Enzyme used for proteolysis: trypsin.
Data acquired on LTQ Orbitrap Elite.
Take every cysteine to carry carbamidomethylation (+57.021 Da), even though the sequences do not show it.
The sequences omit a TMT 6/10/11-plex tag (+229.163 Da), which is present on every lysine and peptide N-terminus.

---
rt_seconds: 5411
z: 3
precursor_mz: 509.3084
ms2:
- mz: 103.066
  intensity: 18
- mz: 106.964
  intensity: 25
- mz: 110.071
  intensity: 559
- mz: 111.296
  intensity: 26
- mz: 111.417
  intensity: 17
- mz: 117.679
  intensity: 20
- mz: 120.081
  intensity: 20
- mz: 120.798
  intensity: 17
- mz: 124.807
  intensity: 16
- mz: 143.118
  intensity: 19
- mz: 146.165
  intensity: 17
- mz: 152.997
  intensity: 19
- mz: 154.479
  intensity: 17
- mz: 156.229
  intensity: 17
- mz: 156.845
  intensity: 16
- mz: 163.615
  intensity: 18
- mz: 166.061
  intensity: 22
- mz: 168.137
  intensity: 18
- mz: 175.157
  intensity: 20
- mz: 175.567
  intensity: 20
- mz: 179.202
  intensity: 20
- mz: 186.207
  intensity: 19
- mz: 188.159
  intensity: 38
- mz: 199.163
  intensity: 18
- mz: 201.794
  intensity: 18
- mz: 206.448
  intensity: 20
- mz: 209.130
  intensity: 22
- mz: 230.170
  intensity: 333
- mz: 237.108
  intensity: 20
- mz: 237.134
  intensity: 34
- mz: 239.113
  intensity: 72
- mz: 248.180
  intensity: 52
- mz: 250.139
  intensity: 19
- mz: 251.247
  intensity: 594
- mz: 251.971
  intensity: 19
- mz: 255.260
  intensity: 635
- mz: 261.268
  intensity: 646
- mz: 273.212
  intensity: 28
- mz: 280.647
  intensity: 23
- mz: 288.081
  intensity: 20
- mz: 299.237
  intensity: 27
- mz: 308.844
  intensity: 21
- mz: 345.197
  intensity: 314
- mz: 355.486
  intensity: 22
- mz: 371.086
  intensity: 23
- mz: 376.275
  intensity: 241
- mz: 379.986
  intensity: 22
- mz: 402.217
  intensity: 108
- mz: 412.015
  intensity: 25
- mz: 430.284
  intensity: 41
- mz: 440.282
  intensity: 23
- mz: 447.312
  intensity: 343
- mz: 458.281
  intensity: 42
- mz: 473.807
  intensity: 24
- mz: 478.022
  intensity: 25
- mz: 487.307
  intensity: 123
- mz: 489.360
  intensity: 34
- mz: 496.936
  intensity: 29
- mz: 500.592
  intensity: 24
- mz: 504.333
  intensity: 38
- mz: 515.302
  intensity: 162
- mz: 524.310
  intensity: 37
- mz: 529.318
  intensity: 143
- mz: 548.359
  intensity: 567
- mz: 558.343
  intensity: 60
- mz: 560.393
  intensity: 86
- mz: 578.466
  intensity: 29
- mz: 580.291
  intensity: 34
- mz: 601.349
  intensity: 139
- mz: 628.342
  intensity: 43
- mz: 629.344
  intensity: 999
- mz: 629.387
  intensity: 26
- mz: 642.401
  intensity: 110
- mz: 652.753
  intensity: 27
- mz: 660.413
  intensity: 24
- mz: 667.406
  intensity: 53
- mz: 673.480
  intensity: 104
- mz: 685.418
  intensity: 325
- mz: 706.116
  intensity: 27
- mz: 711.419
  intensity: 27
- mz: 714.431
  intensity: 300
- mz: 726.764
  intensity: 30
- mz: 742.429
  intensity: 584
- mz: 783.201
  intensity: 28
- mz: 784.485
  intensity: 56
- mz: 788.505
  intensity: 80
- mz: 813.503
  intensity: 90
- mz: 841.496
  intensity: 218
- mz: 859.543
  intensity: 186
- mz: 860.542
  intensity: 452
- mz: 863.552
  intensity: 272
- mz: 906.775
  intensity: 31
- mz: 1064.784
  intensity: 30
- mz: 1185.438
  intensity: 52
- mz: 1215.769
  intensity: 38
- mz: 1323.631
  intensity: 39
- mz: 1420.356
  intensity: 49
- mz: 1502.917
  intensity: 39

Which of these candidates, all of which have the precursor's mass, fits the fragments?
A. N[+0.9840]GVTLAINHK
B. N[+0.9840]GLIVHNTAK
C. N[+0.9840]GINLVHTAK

C, which is N[+0.9840]GINLVHTAK. Matching b and y ions: 3 for A, 6 for B and 11 for C.

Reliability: 0.99
Ions assigned: 376.28 [y1+]; 447.31 [y2+]; 548.36 [y3+]; 685.42 [y4+]; 784.49 [y5+]; 345.20 [b1+]; 402.22 [b2+]; 515.30 [b3+]; 629.34 [b4+]; 742.43 [b5+]; 841.50 [b6+]; 430.28 [y2-NH3+]; 667.41 [y4-H2O+]; 440.28 [y6-H2O++]; 487.31 [a3+]; 601.35 [a4+]; 714.43 [a5+]; 813.50 [a6+]; 237.13 [int(VH)]; 239.11 [int(HT)]; 110.07 [imm(H)]; 230.17 [intact tag]